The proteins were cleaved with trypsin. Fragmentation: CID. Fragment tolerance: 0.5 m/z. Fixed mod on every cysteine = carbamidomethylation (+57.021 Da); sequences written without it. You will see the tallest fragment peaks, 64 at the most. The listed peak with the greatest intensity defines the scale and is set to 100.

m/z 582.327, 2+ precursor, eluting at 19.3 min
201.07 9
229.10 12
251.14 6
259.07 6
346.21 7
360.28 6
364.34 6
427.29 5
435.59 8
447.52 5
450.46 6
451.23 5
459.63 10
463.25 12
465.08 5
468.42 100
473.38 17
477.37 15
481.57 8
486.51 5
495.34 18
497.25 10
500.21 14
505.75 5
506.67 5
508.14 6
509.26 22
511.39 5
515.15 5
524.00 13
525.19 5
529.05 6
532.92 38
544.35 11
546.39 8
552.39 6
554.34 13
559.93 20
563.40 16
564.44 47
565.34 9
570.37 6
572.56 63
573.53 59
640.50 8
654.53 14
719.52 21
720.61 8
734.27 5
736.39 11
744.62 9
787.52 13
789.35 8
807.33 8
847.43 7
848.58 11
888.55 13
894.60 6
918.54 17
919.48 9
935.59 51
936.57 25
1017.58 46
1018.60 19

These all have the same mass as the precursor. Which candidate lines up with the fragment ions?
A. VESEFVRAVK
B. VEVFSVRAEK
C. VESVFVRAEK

Option A, VESEFVRAVK.

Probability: 99%
Peak labels:
- y(4), 473.38
- y(5), 572.56
- y(6), 719.52
- y(6)^2+, 360.28
- y(7), 848.58
- y(8), 935.59
- y(8)^2+, 468.42
- y(9)^2+, 532.92
- b(2), 229.10
- b(7), 847.43
- b(8), 918.54
- b(9), 1017.58
- y(9)-H2O^2+, 524.00
- b(4)-H2O, 427.29
- a(2), 201.07
- y(6) isotope, 720.61
- b(8) isotope, 919.48
- y(8) isotope, 936.57
- b(9) isotope, 1018.60